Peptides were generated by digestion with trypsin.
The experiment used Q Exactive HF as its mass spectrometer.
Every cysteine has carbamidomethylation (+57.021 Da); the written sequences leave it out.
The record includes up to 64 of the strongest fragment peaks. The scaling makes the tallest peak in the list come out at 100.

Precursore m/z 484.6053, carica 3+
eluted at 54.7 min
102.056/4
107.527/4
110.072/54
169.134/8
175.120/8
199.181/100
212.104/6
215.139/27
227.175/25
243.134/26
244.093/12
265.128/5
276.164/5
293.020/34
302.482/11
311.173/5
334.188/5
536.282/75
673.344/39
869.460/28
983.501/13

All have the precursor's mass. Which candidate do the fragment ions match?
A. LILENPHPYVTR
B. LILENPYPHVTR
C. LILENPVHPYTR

Which one? C, LILENPVHPYTR. Compare the matched b and y ions: 5 for A, 5 for B and 7 for C.

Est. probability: 99%
Peak annotations: imm. E (102.06); imm. H (110.07); y(1) (175.12); a(2) (199.18); NP internal (212.10); LE-CO internal (215.14); b(2) (227.18); LE internal (243.13); EN internal (244.09); y(2) (276.16); NPV internal (311.17); PVH internal (334.19); y(4) (536.28); y(5) (673.34); y(7) (869.46); y(8) (983.50)